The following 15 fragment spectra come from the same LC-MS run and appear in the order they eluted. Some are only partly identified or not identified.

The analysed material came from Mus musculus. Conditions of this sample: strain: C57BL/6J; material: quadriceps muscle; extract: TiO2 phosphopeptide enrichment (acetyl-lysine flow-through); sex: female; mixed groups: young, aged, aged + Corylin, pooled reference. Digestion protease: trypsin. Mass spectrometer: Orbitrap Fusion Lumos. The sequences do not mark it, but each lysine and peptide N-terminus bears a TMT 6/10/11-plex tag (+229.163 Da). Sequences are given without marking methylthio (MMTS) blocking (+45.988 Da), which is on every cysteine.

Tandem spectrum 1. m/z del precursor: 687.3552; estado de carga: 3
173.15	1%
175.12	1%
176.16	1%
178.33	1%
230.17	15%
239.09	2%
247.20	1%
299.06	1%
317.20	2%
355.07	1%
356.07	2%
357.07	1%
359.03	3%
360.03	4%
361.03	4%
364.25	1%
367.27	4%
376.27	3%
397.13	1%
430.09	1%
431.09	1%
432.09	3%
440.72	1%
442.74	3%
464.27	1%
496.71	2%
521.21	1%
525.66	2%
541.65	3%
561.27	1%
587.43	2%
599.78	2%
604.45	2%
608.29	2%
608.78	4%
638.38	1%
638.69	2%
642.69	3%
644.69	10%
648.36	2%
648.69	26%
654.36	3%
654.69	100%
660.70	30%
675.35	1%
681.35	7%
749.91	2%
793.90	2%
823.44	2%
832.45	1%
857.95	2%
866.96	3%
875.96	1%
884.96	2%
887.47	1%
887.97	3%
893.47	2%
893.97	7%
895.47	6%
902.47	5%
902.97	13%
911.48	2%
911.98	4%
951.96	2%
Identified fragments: y1 at 376.27; y2²⁺ at 367.27; b1 at 317.20; b2 at 464.27; y11-H3PO4²⁺ at 749.91; y12-H3PO4²⁺ at 823.44; b12-H3PO4²⁺ at 793.90; precursor-H3PO4³⁺ at 654.69; precursor-H2O³⁺ at 681.35; cleaved tag at 230.17
What it could be: {"SFSSSSSSSSS[Phospho]KK": "10%", "SFSSSSSSSS[Phospho]SKK": "10%", "SFSS[Phospho]SSSSSSSKK": "10%", "SFSSSSSSS[Phospho]SSKK": "10%"}
The fragments leave the site open.

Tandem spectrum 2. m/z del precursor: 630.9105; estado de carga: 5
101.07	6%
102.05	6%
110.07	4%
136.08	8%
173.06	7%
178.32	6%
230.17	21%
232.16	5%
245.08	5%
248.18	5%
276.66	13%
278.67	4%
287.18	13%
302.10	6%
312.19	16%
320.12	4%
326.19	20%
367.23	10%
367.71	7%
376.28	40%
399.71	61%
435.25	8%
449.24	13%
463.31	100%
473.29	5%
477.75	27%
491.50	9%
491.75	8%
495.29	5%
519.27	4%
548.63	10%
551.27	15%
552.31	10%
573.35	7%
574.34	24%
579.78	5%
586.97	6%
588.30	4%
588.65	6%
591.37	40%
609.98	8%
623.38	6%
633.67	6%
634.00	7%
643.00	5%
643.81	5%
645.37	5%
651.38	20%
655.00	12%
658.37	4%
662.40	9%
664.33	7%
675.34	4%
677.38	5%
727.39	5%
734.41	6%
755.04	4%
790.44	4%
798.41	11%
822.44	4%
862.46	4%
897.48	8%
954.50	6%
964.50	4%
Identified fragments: y1 at 376.28; y2 at 463.31; y2²⁺ at 232.16; y3 at 591.37; y4 at 662.40; b1 at 367.23; b2 at 495.29; b3 at 552.31; b3²⁺ at 276.66; b4 at 651.38; b4²⁺ at 326.19; b5 at 798.41; b5²⁺ at 399.71; b6 at 897.48; b6²⁺ at 449.24; b7 at 954.50; b7²⁺ at 477.75; b8²⁺ at 551.27; b9²⁺ at 579.78; b10²⁺ at 643.81; b11²⁺ at 822.44; b11³⁺ at 548.63; b12³⁺ at 586.97; y3-H2O at 573.35; y3-NH3 at 574.34; y3-H2O²⁺ at 287.18; y4-NH3 at 645.37; b5-CH4SO at 734.41; a4 at 623.38; int GD at 173.06; int DE at 245.08; int GDE at 302.10; int KD at 473.29; int GQKD at 658.37; imm. Q at 101.07; imm. E at 102.05; imm. H at 110.07; imm. Y at 136.08; cleaved tag at 230.17
What it could be: {"HQGVM[Oxidation]VGM[Oxidation]GQKDSY[Phospho]VGDEAQSK": "50%", "HQGVM[Oxidation]VGM[Oxidation]GQKDS[Phospho]YVGDEAQSK": "50%"}
The fragments leave the site open.

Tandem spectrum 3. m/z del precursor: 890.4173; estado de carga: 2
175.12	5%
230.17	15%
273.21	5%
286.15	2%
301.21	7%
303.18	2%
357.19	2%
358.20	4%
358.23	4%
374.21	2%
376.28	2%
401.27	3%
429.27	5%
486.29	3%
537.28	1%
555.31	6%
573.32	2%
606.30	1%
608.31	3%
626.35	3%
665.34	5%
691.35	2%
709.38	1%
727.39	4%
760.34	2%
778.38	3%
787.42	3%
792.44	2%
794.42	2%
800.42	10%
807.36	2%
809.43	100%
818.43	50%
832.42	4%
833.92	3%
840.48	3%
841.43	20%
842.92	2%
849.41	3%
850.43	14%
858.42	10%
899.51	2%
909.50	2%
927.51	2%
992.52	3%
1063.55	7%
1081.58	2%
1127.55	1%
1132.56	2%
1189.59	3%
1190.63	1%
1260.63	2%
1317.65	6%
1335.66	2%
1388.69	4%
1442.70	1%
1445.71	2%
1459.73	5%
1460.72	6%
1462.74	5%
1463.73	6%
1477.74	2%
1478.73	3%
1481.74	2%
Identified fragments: y1 at 175.12; y3 at 303.18; y4 at 374.21; y5 at 537.28; y6 at 608.31; y11 at 1127.55; b1 at 301.21; b2 at 358.23; b3 at 429.27; b4 at 486.29; y3-NH3 at 286.15; y4-NH3 at 357.19; y7-CH4SO at 691.35; y8-CH4SO at 778.38; y10-CH4SO at 992.52; y11-CH4SO at 1063.55; b5-H3PO4 at 555.31; b6-H3PO4 at 626.35; b7-H3PO4 at 727.39; b7-H2O at 807.36; b8-H3PO4 at 840.48; b9-H3PO4 at 927.51; a1 at 273.21; a3 at 401.27; precursor-H3PO4²⁺ at 841.43; precursor-CH4SO²⁺ at 858.42; cleaved tag at 230.17
What it could be: {"AGAGS[Phospho]ATLSM[Oxidation]AYAGAR": "95%"}
PTMs: phosphorylation on S5 and oxidation on M10
Calculated mass: 1778.8225 Da
Bond coverage: 10 of 15

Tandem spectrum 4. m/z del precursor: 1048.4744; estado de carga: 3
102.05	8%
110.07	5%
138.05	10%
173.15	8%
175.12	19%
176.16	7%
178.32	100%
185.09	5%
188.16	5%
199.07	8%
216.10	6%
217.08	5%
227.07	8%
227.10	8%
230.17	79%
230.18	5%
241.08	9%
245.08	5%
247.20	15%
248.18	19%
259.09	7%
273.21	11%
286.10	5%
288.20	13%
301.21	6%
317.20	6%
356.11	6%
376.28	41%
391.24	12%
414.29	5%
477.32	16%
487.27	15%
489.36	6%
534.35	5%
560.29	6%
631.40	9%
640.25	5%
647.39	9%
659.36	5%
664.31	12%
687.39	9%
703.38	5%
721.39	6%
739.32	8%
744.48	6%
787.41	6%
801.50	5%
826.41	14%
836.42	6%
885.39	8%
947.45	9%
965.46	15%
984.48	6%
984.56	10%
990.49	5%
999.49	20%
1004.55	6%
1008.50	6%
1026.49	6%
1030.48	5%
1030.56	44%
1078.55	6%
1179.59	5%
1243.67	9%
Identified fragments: y1 at 376.28; y2 at 477.32; y4 at 721.39; y5 at 836.42; y6 at 965.46; y7 at 1078.55; y8 at 1179.59; b1 at 317.20; b6 at 885.39; y4-H2O at 703.38; y6-H2O at 947.45; b4-H3PO4 at 560.29; b4-H2O at 640.25; b5-H3PO4 at 659.36; b5-H2O at 739.32; b6-H3PO4 at 787.41; imm. E at 102.05; cleaved tag at 230.17
What it could be: {"SS[Phospho]SSVQLMESSESTNTTIEDEDTK": "45%", "SSS[Phospho]SVQLMESSESTNTTIEDEDTK": "35%", "SSSS[Phospho]VQLMESSESTNTTIEDEDTK": "10%"}
The fragments leave the site open.

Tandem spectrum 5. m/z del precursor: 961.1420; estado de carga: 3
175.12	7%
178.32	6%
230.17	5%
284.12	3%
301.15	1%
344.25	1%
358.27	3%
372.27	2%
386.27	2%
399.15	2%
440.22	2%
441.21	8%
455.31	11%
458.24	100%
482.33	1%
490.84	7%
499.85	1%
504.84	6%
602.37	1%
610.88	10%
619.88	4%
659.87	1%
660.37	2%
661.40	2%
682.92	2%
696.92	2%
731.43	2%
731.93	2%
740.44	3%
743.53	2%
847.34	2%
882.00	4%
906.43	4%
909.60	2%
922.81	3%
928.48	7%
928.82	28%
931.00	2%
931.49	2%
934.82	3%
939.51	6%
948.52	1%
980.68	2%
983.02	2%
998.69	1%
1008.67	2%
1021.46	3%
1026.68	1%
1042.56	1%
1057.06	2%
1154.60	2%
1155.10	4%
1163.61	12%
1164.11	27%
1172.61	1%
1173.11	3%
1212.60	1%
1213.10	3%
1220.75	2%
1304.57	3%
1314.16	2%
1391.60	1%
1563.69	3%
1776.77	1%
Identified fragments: y1 at 175.12; y4 at 458.24; y8 at 906.43; y9 at 1021.46; y12 at 1304.57; y13 at 1391.60; y15 at 1563.69; b1 at 386.27; b2 at 743.53; b2²⁺ at 372.27; b7²⁺ at 659.87; b18²⁺ at 1212.60; y4-H2O at 440.22; y4-NH3 at 441.21; b4-H3PO4 at 909.60; b4-H3PO4²⁺ at 455.31; b5-H3PO4 at 1008.67; b5-H3PO4²⁺ at 504.84; b7-H3PO4 at 1220.75; b7-H3PO4²⁺ at 610.88; b8-H3PO4²⁺ at 661.40; b9-H3PO4²⁺ at 696.92; b10-H3PO4²⁺ at 740.44; b13-H3PO4²⁺ at 882.00; b14-H3PO4²⁺ at 939.51; b15-H3PO4²⁺ at 983.02; b18-H3PO4²⁺ at 1163.61; precursor-H3PO4³⁺ at 928.48; int PAD at 284.12; int PADD at 399.15; cleaved tag at 230.17; b7²⁺ isotope at 660.37; b18-H3PO4²⁺ isotope at 1164.11; b18²⁺ isotope at 1213.10
What it could be: {"RKPS[Phospho]VPDTASPADDSFVDPGER": "99%"}
PTMs: phosphorylation on S4
Calculated mass: 2880.4061 Da
Bond coverage: 9 of 21

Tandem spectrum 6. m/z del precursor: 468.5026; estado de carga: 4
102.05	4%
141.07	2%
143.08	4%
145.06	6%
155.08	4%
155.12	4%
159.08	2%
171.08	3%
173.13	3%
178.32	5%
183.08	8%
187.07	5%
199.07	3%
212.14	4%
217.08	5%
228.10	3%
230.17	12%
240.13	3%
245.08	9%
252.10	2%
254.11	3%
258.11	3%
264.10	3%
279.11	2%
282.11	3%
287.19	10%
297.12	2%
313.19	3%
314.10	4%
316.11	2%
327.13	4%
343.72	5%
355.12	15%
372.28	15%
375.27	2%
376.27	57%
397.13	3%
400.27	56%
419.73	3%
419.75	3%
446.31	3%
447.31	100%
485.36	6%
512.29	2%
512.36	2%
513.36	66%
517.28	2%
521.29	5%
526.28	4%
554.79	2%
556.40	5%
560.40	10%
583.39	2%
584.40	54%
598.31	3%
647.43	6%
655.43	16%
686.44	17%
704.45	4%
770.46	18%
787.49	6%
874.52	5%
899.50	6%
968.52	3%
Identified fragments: y1 at 376.27; y2 at 447.31; y3 at 560.40; y4 at 647.43; y5 at 704.45; b1 at 287.19; b2 at 400.27; b3 at 513.36; b4 at 584.40; b5 at 655.43; b6 at 770.46; b7 at 899.50; y5-H2O at 686.44; y5-H2O²⁺ at 343.72; y6-H2O at 787.49; y7-H3PO4 at 874.52; b8-H3PO4 at 968.52; a2 at 372.28; a3 at 485.36; a4 at 556.40; int TG-H2O at 141.07; int AA at 143.08; int GS at 145.06; int TG at 159.08; int AD at 187.07; int DE-CO at 217.08; int DE at 245.08; int AAD at 258.11; int ADE at 316.11; imm. E at 102.05; cleaved tag at 230.17
What it could be: {"GILAADES[Phospho]TGSIAK": "45%", "GILAADEST[Phospho]GSIAK": "35%", "GILAADESTGS[Phospho]IAK": "20%"}
The fragments leave the site open.

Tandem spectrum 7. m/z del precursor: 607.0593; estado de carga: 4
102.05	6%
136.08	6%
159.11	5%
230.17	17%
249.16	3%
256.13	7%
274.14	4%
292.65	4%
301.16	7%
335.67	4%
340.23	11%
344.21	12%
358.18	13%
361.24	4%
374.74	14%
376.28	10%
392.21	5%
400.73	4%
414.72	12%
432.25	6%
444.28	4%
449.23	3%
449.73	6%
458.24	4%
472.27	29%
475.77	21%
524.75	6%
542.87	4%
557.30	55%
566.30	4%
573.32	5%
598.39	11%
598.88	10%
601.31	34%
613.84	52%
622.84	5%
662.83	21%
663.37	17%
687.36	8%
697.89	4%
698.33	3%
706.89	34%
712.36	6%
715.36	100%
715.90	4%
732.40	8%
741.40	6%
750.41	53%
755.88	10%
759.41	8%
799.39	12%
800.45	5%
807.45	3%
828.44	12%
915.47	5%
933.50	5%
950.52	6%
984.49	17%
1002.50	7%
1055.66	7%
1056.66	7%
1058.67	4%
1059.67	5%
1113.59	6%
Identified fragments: y1 at 376.28; y3²⁺ at 340.23; y6²⁺ at 524.75; y8²⁺ at 662.83; y9²⁺ at 712.36; y10²⁺ at 755.88; y11²⁺ at 799.39; b1 at 344.21; b2 at 472.27; b3 at 601.31; b4 at 715.36; b5 at 828.44; b6 at 915.47; b7 at 1002.50; y4-H3PO4²⁺ at 374.74; y4-H2O²⁺ at 414.72; y5-H3PO4²⁺ at 432.25; y6-H3PO4 at 950.52; y6-H3PO4²⁺ at 475.77; y7-H3PO4 at 1113.59; y7-H3PO4²⁺ at 557.30; y8-H3PO4²⁺ at 613.84; y9-H3PO4²⁺ at 663.37; y10-H3PO4²⁺ at 706.89; y11-H3PO4²⁺ at 750.41; b4-NH3 at 698.33; b7-H2O at 984.49; a2 at 444.28; a3 at 573.32; a4 at 687.36; a5 at 800.45; int SSV-H2O at 256.13; int SSV at 274.14; imm. E at 102.05; imm. Y at 136.08; cleaved tag at 230.17
What it could be: {"NQENISSVLYSDS[Phospho]FRK": "98%"}
PTMs: phosphorylation on S13
Calculated mass: 2424.2092 Da
Bond coverage: 11 of 15
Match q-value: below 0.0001

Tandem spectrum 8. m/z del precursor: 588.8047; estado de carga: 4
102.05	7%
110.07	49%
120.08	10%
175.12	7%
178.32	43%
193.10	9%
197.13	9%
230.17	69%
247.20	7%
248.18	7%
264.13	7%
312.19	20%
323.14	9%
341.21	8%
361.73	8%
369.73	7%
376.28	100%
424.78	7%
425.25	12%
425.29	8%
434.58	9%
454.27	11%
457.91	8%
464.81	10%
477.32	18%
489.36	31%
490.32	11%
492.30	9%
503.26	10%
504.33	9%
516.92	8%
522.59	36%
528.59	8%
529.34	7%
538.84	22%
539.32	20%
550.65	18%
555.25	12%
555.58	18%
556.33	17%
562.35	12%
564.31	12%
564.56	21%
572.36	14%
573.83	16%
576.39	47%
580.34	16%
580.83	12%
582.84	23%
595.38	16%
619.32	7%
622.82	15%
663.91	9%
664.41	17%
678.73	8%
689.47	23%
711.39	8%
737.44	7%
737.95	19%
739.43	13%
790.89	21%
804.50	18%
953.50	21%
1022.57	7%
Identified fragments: y1 at 376.28; y2 at 489.36; y3 at 576.39; y4 at 689.47; y5 at 804.50; y6 at 953.50; b7²⁺ at 503.26; b13³⁺ at 555.25; b4-H3PO4²⁺ at 312.19; b5-H3PO4²⁺ at 361.73; b7-H3PO4²⁺ at 454.27; b9-H3PO4²⁺ at 539.32; b10-H3PO4²⁺ at 582.84; b10-H2O²⁺ at 622.82; precursor-H3PO4⁴⁺ at 564.31; imm. H at 110.07; cleaved tag at 230.17; b13³⁺ isotope at 555.58; precursor-H3PO4⁴⁺ isotope at 564.56
What it could be: {"RAPS[Phospho]VANIGSHCDLSLK": "99%"}
PTMs: phosphorylation on S4
Calculated mass: 2351.1897 Da
Bond coverage: 7 of 16
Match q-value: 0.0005

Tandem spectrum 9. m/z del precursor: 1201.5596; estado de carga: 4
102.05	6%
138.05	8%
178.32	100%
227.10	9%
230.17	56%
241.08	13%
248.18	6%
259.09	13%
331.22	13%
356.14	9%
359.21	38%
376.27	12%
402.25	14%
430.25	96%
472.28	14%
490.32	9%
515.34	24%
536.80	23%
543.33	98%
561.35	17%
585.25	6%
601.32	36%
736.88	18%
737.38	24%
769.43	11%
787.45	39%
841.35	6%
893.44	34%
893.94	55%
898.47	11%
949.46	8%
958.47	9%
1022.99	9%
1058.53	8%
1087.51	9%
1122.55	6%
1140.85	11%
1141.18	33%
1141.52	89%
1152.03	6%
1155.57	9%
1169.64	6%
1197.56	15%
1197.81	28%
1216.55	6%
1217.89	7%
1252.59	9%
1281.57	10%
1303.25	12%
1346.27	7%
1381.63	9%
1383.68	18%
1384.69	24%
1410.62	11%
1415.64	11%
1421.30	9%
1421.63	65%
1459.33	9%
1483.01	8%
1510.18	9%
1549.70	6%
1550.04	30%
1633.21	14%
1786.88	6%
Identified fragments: y1 at 376.27; y3 at 490.32; y4 at 561.35; y6 at 787.45; y7²⁺ at 472.28; y8²⁺ at 536.80; y9²⁺ at 601.32; y12²⁺ at 736.88; y15²⁺ at 893.44; y28³⁺ at 1140.85; b1 at 359.21; b2 at 430.25; b3 at 543.33; b5 at 769.43; b6 at 898.47; b8 at 1155.57; b10 at 1383.68; b17²⁺ at 1122.55; y16-NH3²⁺ at 949.46; b24-NH3²⁺ at 1549.70; a1 at 331.22; a2 at 402.25; a3 at 515.34; int PE at 227.10; int EE-H2O at 241.08; int EE at 259.09; int PEE at 356.14; int PSEGVD at 585.25; imm. E at 102.05; cleaved tag at 230.17; y12²⁺ isotope at 737.38; y15²⁺ isotope at 893.94; y28³⁺ isotope at 1141.18; y28³⁺ 2nd isotope at 1141.52; b10 isotope at 1384.69
What it could be: {"EAIPEEQELDFRGLEEEEEEEEEPSEGVDEERPEAGGK": "90%"}
PTMs: only the fixed ones
Calculated mass: 4802.2096 Da
Bond coverage: 17 of 37
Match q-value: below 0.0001

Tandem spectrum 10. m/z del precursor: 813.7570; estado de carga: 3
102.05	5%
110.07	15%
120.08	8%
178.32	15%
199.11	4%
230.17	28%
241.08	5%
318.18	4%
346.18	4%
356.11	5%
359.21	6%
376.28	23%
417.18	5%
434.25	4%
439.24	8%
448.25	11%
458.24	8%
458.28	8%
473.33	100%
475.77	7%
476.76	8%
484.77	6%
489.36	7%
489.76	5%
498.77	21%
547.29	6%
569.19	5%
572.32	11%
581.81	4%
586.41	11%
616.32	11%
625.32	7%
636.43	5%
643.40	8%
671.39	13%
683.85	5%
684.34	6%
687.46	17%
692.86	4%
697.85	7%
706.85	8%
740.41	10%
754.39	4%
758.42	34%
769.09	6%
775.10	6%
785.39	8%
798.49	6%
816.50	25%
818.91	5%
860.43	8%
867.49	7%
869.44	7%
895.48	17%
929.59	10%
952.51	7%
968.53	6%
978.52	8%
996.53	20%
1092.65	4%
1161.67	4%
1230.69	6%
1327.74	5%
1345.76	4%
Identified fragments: y1 at 376.28; y2 at 473.33; y3 at 586.41; y4 at 687.46; y5 at 816.50; y6 at 929.59; y7 at 1092.65; b2 at 458.28; b3 at 572.32; b4 at 671.39; b5 at 758.42; b6 at 895.48; b6²⁺ at 448.25; b7 at 996.53; b7²⁺ at 498.77; b8²⁺ at 547.29; y5-H2O at 798.49; y8-H2O at 1161.67; y10-H3PO4 at 1345.76; b5-H2O at 740.41; b6-H2O²⁺ at 439.24; b7-H2O at 978.52; b7-H2O²⁺ at 489.76; b9-H3PO4²⁺ at 581.81; b10-H3PO4²⁺ at 625.32; b11-H3PO4²⁺ at 706.85; a4 at 643.40; a6 at 867.49; a7 at 968.53; int TP at 199.11; imm. E at 102.05; imm. H at 110.07; cleaved tag at 230.17
What it could be: {"LDNVSHTPS[Phospho]SYIETLPK": "60%", "LDNVSHTPSS[Phospho]YIETLPK": "35%"}
The fragments leave the site open.

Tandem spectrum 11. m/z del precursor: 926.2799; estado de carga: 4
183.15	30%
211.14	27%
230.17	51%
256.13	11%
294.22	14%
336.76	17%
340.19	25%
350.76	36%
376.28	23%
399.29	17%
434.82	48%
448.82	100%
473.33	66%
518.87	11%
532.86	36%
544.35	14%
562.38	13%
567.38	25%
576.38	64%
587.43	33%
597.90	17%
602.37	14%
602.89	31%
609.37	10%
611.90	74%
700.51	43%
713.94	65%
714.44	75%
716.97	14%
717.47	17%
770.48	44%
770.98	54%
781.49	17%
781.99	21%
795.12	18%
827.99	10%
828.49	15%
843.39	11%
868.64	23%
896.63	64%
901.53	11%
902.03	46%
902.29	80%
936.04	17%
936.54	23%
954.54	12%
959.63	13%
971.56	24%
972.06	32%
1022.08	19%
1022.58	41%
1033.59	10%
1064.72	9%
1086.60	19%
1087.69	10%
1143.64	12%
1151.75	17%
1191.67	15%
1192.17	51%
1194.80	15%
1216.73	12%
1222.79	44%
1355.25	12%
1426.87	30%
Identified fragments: y1 at 376.28; y2 at 473.33; y3 at 602.37; y4 at 959.63; y5 at 1087.69; y5²⁺ at 544.35; y6 at 1216.73; y8 at 1426.87; y8²⁺ at 713.94; y9²⁺ at 770.48; y10²⁺ at 827.99; y11²⁺ at 901.53; b1 at 587.43; b1²⁺ at 294.22; b2 at 700.51; b2²⁺ at 350.76; b3²⁺ at 399.29; b4 at 896.63; b4²⁺ at 448.82; b6 at 1064.72; b6²⁺ at 532.86; b7 at 1151.75; b7²⁺ at 576.38; b8 at 1222.79; b8²⁺ at 611.90; b10²⁺ at 716.97; b11²⁺ at 781.49; y12-H3PO4²⁺ at 936.04; y13-H3PO4²⁺ at 971.56; y14-H3PO4²⁺ at 1022.08; y15-H3PO4²⁺ at 1086.60; y17-H3PO4²⁺ at 1191.67; b7-H2O²⁺ at 567.38; b8-H2O²⁺ at 602.89; a4 at 868.64; a8 at 1194.80; int LP-CO at 183.15; int LP at 211.14; int PAS at 256.13; int PLE at 340.19; int PIEQKE at 954.54; cleaved tag at 230.17; y8²⁺ isotope at 714.44; b10²⁺ isotope at 717.47; y9²⁺ isotope at 770.98; b11²⁺ isotope at 781.99; y10²⁺ isotope at 828.49; y12-H3PO4²⁺ isotope at 936.54; y13-H3PO4²⁺ isotope at 972.06; y14-H3PO4²⁺ isotope at 1022.58
What it could be: {"KLPVPASAPLETAS[Phospho]FDLPIEQKEPK": "99%"}
PTMs: phosphorylation on S14
Calculated mass: 3701.0868 Da
Bond coverage: 19 of 24
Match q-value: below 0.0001

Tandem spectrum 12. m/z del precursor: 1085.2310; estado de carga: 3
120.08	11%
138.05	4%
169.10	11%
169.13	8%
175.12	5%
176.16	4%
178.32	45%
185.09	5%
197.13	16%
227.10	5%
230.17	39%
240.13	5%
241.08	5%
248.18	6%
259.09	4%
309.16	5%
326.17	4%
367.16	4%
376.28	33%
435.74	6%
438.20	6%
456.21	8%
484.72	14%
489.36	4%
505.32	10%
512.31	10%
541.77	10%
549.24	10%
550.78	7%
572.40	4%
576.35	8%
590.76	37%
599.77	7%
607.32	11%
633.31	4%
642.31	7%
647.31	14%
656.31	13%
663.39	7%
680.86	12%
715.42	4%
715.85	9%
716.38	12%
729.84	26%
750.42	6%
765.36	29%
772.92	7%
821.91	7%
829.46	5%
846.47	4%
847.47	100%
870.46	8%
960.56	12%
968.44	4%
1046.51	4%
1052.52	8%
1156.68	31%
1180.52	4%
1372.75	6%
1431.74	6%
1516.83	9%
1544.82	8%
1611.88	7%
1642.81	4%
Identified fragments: y1 at 376.28; y2 at 505.32; y3 at 576.35; y4 at 663.39; y5 at 750.42; y6 at 847.47; y7 at 960.56; y9 at 1156.68; y11 at 1372.75; y14 at 1611.88; b7 at 968.44; b7²⁺ at 484.72; b8²⁺ at 549.24; b9²⁺ at 599.77; b10²⁺ at 656.31; b11²⁺ at 729.84; b12²⁺ at 765.36; b13 at 1642.81; b13²⁺ at 821.91; y6-H2O at 829.46; b3-H3PO4 at 512.31; b7-H3PO4 at 870.46; b7-H3PO4²⁺ at 435.74; b9-H2O at 1180.52; b9-H3PO4²⁺ at 550.78; b9-H2O²⁺ at 590.76; b10-H3PO4²⁺ at 607.32; b10-H2O²⁺ at 647.31; b11-H3PO4²⁺ at 680.86; b12-H3PO4 at 1431.74; b12-H3PO4²⁺ at 716.38; b13-H3PO4 at 1544.82; b13-H3PO4²⁺ at 772.92; int PA at 169.10; int PV-CO at 169.13; int PS at 185.09; int PV at 197.13; int EP at 227.10; int PAA at 240.13; int EPV at 326.17; int PAASE at 456.21; imm. F at 120.08; cleaved tag at 230.17
What it could be: {"RGS[Phospho]GSVDETLFALPAASEPVIPSSAEK": "50%", "RGSGS[Phospho]VDETLFALPAASEPVIPSSAEK": "50%"}
The fragments leave the site open.

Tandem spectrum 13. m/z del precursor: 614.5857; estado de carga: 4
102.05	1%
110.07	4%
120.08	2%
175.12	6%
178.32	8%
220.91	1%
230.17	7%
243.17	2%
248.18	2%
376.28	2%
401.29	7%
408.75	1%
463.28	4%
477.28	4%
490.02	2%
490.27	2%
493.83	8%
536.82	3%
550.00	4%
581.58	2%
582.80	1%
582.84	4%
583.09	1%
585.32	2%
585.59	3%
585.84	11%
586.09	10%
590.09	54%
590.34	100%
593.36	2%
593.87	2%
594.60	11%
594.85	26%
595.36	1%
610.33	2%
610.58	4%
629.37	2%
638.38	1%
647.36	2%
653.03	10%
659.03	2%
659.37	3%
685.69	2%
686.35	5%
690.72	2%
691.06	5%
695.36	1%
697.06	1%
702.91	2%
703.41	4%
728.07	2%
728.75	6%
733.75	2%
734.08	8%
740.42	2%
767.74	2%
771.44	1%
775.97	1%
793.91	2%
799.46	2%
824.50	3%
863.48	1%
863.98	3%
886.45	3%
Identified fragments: y1 at 175.12; y3 at 401.29; y6²⁺ at 493.83; b2²⁺ at 243.17; b5²⁺ at 408.75; b6²⁺ at 477.28; b13³⁺ at 685.69; y9-H3PO4²⁺ at 629.37; y10-H3PO4²⁺ at 702.91; y11-H3PO4²⁺ at 771.44; y13-H3PO4²⁺ at 863.48; b5-NH3 at 799.46; b8-H3PO4²⁺ at 585.32; b10-H3PO4²⁺ at 686.35; precursor-H3PO4⁴⁺ at 590.09; precursor-NH3⁴⁺ at 610.33; imm. H at 110.07; imm. F at 120.08; cleaved tag at 230.17; precursor-H3PO4⁴⁺ isotope at 590.34; precursor-NH3⁴⁺ isotope at 610.58; y10-H3PO4²⁺ isotope at 703.41; y13-H3PO4²⁺ isotope at 863.98
What it could be: {"VRFPSHFS[Phospho]SDLKDLLR": "85%", "VRFPSHFSS[Phospho]DLKDLLR": "10%"}
The fragments leave the site open.
PTMs: phosphorylation on S8
Calculated mass: 2454.3190 Da
Bond coverage: 6 of 15
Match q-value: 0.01

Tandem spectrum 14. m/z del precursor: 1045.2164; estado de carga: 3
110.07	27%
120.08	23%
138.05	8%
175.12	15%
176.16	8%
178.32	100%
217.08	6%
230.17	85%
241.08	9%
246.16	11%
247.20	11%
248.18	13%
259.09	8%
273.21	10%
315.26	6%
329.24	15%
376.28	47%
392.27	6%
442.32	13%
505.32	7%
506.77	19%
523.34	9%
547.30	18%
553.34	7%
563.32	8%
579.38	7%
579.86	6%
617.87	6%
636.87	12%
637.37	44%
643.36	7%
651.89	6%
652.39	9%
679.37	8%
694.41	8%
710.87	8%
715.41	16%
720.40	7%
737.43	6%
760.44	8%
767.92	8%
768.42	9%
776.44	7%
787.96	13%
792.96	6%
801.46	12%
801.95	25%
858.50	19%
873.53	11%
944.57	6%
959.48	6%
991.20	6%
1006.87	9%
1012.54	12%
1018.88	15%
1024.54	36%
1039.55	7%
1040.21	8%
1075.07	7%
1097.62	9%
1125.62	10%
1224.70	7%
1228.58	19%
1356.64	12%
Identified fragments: y1 at 376.28; b1 at 329.24; b2 at 442.32; b3 at 579.38; b4 at 694.41; b7 at 1012.54; b7²⁺ at 506.77; b8 at 1125.62; b8²⁺ at 563.32; b9 at 1224.70; y5-NH3 at 760.44; y6-NH3 at 873.53; y7-NH3 at 944.57; precursor-NH3³⁺ at 1039.55; imm. H at 110.07; imm. F at 120.08; cleaved tag at 230.17
What it could be: {"VIHDNFGIVEGLMTT[Phospho]VHAITATQK": "45%", "VIHDNFGIVEGLMT[Phospho]TVHAITATQK": "35%", "VIHDNFGIVEGLMTTVHAIT[Phospho]ATQK": "5%"}
The fragments leave the site open.

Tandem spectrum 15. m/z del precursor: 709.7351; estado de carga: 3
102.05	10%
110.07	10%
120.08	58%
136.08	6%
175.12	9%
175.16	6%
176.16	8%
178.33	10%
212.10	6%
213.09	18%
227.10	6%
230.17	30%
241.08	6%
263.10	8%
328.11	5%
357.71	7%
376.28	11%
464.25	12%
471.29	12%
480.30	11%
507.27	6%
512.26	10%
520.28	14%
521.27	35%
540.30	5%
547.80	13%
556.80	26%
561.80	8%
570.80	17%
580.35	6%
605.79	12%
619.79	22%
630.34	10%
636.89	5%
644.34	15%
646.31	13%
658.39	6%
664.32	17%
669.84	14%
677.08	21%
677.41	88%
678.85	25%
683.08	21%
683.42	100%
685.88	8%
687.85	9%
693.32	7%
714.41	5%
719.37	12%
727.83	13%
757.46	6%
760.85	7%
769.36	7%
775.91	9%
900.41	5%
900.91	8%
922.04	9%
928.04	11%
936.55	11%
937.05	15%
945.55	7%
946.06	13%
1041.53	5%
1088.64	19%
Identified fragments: y1 at 175.12; y5 at 658.39; y6 at 757.46; y9 at 1088.64; b5²⁺ at 520.28; b8²⁺ at 685.88; b5-H3PO4²⁺ at 471.29; b7-H3PO4²⁺ at 580.35; b8-H3PO4²⁺ at 636.89; precursor-H3PO4³⁺ at 677.08; imm. E at 102.05; imm. F at 120.08; cleaved tag at 230.17
What it could be: {"S[Phospho]GKLDAFLVLEQLR": "90%"}
PTMs: phosphorylation on S1
Calculated mass: 2126.1906 Da
Bond coverage: 4 of 13
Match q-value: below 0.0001